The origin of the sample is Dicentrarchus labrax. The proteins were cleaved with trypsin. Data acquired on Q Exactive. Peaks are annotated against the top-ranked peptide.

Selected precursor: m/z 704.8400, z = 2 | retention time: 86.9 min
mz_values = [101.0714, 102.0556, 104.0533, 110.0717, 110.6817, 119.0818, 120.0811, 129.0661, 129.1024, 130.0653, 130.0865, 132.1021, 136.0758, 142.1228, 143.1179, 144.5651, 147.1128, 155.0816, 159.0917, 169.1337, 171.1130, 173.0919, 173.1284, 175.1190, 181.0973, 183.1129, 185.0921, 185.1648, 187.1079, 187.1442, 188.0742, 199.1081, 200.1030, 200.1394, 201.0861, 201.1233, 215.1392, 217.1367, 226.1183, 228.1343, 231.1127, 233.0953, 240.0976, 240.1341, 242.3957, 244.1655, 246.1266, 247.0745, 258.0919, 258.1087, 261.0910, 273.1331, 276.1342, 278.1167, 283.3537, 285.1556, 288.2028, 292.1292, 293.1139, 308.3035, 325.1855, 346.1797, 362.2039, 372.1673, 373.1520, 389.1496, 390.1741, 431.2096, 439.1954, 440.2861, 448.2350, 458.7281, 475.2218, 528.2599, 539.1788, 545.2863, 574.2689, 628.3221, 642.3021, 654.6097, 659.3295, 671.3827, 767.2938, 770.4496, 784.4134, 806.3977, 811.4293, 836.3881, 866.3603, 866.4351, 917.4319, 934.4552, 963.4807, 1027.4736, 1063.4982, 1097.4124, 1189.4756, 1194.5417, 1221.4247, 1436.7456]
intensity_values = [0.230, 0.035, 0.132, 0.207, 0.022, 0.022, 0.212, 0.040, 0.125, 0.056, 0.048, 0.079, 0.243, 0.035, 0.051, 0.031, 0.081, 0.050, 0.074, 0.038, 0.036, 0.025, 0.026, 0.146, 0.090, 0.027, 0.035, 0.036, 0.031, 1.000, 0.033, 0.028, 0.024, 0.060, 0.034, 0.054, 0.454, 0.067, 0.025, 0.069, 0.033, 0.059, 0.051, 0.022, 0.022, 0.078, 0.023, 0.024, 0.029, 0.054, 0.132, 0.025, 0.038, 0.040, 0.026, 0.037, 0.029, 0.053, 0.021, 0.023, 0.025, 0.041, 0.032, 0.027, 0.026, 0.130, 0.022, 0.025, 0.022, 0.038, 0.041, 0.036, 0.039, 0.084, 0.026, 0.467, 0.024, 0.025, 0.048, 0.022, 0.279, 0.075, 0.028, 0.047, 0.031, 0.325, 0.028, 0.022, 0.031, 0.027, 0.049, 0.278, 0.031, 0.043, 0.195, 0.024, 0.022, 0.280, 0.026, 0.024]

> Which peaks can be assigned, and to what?
101.0714 is imm Q | 102.0556 is imm E | 104.0533 is imm M | 120.0811 is imm F | 175.1190 is y_1 | 187.1442 is a_2 | 215.1392 is b_2 | 233.0953 is internal ME-CO | 240.0976 is internal EQ-H2O | 258.0919 is internal PC(cam) | 258.1087 is internal EQ | 261.0910 is internal ME | 276.1342 is internal QF | 288.2028 is y_2 | 346.1797 is b_3 | 389.1496 is internal MEQ | 390.1741 is internal QFN | 431.2096 is y_3-NH3 | 448.2350 is y_3 | 475.2218 is b_4 | 528.2599 is y_4-NH3 | 545.2863 is y_4 | 642.3021 is y_5-NH3 | 659.3295 is y_5 | 806.3977 is y_6 | 917.4319 is y_7-NH3 | 934.4552 is y_7 | 1063.4982 is y_8 | 1194.5417 is y_9

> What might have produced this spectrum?
TIMEQFNPC(cam)LR
Chance of being right: 99%

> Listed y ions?
y1, y2, y3, y4, y5, y6, y7, y8 and y9.

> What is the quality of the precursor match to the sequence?
Referenced to the computed m/z of 704.8392, the error is +1.1 ppm.

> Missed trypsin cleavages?
No, none.

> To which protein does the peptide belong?
BAR/IMD domain-containing adapter protein 2 (baiap2a, A0A8C4HL90), residues 25 to 35.